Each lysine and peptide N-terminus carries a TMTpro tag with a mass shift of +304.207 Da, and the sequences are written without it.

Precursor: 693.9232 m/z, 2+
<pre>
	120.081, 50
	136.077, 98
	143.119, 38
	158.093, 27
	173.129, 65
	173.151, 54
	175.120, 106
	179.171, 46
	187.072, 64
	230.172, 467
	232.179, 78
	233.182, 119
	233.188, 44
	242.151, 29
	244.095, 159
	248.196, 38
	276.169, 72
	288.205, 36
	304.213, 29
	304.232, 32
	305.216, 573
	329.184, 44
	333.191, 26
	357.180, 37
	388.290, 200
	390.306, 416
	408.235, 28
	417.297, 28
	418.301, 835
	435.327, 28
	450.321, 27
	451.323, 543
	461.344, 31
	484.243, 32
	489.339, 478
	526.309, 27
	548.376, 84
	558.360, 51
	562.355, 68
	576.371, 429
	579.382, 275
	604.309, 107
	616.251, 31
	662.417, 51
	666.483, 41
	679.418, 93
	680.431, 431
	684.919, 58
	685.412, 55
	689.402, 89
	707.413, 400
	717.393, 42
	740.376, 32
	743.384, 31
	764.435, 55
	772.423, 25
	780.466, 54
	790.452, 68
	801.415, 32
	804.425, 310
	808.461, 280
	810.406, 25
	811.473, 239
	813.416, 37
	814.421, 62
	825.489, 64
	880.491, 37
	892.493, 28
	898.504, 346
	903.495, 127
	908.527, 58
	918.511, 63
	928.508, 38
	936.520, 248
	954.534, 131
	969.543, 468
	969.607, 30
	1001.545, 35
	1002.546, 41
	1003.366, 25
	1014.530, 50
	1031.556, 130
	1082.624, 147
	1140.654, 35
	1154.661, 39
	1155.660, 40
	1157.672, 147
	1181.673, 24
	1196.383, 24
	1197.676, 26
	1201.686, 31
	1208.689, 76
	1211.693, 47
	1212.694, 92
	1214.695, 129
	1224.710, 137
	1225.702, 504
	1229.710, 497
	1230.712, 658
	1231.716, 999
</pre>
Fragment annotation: 305.22 cleaved tag; 390.31 a1; 418.30 b1; 451.32 y1; 461.34 a2; 489.34 b2; 548.38 a3; 558.36 b3-H2O; 562.36 y2-NH3; 576.37 b3; 579.38 y2; 662.42 y3-H2O; 679.42 a4; 680.43 y3; 684.92 precursor-H2O(2+); 685.41 precursor-NH3(2+); 689.40 b4-H2O; 707.41 b4; 780.47 a5; 790.45 b5-H2O; 808.46 b5; 811.47 y4; 880.49 y5-H2O; 898.50 y5; 908.53 a6; 918.51 b6-H2O; 936.52 b6; 969.54 y6
Proposed peptide: LASMTQK (almost certain, 99%)
PTMs: only the fixed ones | Monoisotopic mass: 1385.8198 Da | Precursor error: +8.7 ppm | Explained intensity: 48% | Bonds covered: 6 of 6 | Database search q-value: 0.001 | Source protein: Threonine--tRNA ligase, mitochondrial (Tars2, Q3UQ84) | Residues: 55-61 | Protein's organism: Mus musculus | Order not fixed by the main ion series: none

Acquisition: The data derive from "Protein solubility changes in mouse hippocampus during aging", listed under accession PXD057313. This sample is of Mus musculus origin. The sample: run type: fraction series; material: hippocampus; fraction: 14. Cleavage enzyme: trypsin. MS/MS on Orbitrap Exploris 480, fragmentation by HCD.